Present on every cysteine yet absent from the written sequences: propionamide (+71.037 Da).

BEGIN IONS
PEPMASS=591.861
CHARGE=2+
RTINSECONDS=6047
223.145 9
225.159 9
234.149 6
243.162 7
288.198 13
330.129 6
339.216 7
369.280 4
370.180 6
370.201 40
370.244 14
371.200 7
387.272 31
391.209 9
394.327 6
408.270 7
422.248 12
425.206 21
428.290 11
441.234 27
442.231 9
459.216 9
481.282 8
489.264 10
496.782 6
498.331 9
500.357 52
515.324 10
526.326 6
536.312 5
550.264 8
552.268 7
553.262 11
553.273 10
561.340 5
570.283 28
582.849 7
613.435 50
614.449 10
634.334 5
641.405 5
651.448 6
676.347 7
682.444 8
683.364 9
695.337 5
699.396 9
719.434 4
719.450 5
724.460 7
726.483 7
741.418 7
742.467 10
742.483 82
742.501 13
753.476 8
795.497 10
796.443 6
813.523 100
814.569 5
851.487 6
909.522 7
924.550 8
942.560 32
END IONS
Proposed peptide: [Formyl]-VLEAELLVLR 0.90
Modifications: formylation on the N-terminus
Bond coverage: 7 of 9
Protein: Neurofilament light polypeptide (NEFL, P07196)
Species: Homo sapiens
Ion assignments: {"y2": 288.198, "y3": 387.272, "y4": 500.357, "y5": 613.435, "y6": 742.483, "y7": 813.523, "y8": 942.560, "b3": 370.201, "b4": 441.234, "b5": 570.283, "b6": 683.364, "b7": 796.443, "y3-NH3": 370.244, "y6-H2O": 724.460, "y7-H2O": 795.497, "y8-H2O": 924.550, "b2-H2O": 223.145, "b5-H2O": 552.268, "precursor-H2O(2+)": 582.849, "int(EAE)": 330.129}

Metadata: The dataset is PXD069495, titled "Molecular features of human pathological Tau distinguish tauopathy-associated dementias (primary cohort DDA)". Organism of origin: Homo sapiens. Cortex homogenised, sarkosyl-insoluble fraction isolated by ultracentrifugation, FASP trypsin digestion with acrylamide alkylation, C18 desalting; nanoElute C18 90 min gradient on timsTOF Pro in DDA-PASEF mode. Sample conditions: material: cerebral cortex; clinical group: chronic traumatic encephalopathy; extract: sarkosyl-insoluble fraction. Digested with trypsin. MS used: timsTOF Pro.